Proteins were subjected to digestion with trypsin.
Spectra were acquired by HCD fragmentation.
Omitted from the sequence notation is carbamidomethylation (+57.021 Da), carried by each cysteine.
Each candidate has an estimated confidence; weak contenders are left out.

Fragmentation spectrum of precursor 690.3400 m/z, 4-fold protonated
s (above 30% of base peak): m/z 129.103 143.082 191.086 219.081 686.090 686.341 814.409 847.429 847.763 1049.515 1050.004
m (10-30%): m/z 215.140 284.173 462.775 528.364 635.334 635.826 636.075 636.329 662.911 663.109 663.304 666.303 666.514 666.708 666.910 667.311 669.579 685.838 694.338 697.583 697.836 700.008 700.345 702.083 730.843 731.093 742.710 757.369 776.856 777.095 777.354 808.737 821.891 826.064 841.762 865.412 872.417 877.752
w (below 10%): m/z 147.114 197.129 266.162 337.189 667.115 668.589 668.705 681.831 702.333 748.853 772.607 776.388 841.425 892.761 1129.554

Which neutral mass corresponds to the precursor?
2757.331 Da, from (m/z − 1.00728) × 4.

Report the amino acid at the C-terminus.
It is lysine (K).

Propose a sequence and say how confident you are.
SMVNTKPEKTEEDSEEVREQKHK
Chance of being right: 0.99

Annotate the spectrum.
147.114 is y1 | 284.173 is y2 | 462.775 is y7++ | 635.334 is y10++ | 757.369 is y12++ | 821.891 is y13++ | 872.417 is y14++ | 1049.515 is y17++ | 700.008 is y17+++ | 742.710 is y18+++ | 776.388 is y19+++ | 814.409 is y20+++ | 847.429 is y21+++ | 635.826 is y21++++ | 219.081 is b2 | 129.103 is y1-H2O | 266.162 is y2-H2O | 748.853 is y12-NH3++ | 191.086 is a2 | 685.838 is p-H2O++++ | 686.090 is p-NH3++++ | 636.075 is y21++++ iso1 | 636.329 is y21++++ iso2 | 686.341 is p-NH3++++ iso1 | 700.345 is y17+++ iso1 | 847.763 is y21+++ iso1